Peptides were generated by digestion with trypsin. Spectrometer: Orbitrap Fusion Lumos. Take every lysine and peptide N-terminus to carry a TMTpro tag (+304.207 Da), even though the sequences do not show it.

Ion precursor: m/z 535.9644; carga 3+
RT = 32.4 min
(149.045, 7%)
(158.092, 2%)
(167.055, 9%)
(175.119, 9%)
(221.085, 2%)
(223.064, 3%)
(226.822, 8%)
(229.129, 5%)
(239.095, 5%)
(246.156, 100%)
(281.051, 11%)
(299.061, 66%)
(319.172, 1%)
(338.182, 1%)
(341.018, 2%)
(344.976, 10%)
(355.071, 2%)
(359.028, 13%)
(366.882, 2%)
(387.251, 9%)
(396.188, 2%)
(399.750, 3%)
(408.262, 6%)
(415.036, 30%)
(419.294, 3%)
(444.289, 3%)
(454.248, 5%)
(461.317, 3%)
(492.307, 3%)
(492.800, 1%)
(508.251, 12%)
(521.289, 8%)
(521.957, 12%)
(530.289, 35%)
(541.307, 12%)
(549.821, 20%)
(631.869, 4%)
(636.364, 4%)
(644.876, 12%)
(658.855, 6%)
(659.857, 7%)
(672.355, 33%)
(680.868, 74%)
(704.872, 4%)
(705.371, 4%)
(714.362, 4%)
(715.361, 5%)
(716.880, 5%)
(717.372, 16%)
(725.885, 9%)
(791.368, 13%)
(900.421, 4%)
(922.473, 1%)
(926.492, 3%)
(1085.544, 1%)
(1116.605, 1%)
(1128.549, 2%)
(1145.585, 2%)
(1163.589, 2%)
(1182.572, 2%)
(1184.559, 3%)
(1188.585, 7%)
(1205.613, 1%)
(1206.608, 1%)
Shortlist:
1) RPTRPADFDAR (99%)
Chemical formula: C63[13C]7H113N21[15N]2O20
Theoretical neutral mass: 1604.8708 Da
Matched intensity: 51%
Precursor neutral mass: 1604.871 Da
Residues whose order the peaks leave open: P2-R4, P5-A6, F8-D9
Assigned peaks:
m/z 246.156: y2
m/z 680.868: b9^2+
m/z 530.289: p-NH3^3+
m/z 672.355: b9-NH3^2+
m/z 549.821: b7^2+
m/z 791.368: y7
m/z 541.307: b7-NH3^2+
m/z 508.251: y4
m/z 175.119: y1
m/z 408.262: b4^2+
m/z 229.129: y2-NH3
m/z 461.317: b1
m/z 492.307: b6^2+
m/z 399.750: b4-NH3^2+
m/z 158.092: y1-NH3
m/z 1128.549: y10-NH3
m/z 396.188: y7^2+